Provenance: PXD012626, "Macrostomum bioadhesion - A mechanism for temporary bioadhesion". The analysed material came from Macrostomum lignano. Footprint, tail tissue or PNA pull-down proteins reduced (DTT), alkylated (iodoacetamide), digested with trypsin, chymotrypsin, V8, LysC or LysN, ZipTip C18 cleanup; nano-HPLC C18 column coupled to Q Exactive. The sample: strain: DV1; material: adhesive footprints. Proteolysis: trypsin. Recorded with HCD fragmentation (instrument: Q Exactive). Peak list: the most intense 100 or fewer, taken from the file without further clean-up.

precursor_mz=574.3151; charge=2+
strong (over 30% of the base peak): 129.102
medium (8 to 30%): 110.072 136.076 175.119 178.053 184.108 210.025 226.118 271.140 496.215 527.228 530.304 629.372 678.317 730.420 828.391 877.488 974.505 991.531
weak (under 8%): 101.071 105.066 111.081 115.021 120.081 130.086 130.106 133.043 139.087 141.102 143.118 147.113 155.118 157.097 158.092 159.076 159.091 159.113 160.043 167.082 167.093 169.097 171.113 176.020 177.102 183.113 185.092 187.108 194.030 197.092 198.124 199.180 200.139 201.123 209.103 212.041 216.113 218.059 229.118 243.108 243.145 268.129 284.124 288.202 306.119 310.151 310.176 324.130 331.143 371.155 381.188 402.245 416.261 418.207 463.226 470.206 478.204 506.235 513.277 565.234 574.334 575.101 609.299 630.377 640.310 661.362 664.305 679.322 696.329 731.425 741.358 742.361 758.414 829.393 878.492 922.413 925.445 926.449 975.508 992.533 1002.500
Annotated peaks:
ion	m/z
immonium Q	101.071
immonium F	120.081
a1	129.102
a1 isotope	130.106
b1	157.097
y1-NH3	158.092
y1	175.119
internal-TV-H2O	183.113
internal-TV	201.123
internal-NQ	243.108
a2	243.145
b2	271.140
y2	288.202
y3	416.261
b3	418.207
y4-NH3	513.277
y4	530.304
y5	629.372
y5 isotope	630.377
y6	730.420
y6 isotope	731.425
y7	877.488
y7 isotope	878.492
y8-NH3	974.505
y8-NH3 isotope	975.508
y8	991.531
y8 isotope	992.533
Top candidate: (+57.02)-VNFTVNQIR
Confidence in the match: 85%
Close rivals: none
Modified residues: carbamidomethylation on the N-terminus | Chemical formula: C50H82N16O15 | Explained intensity: 48% | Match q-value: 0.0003 | Measured neutral mass: 1146.616 Da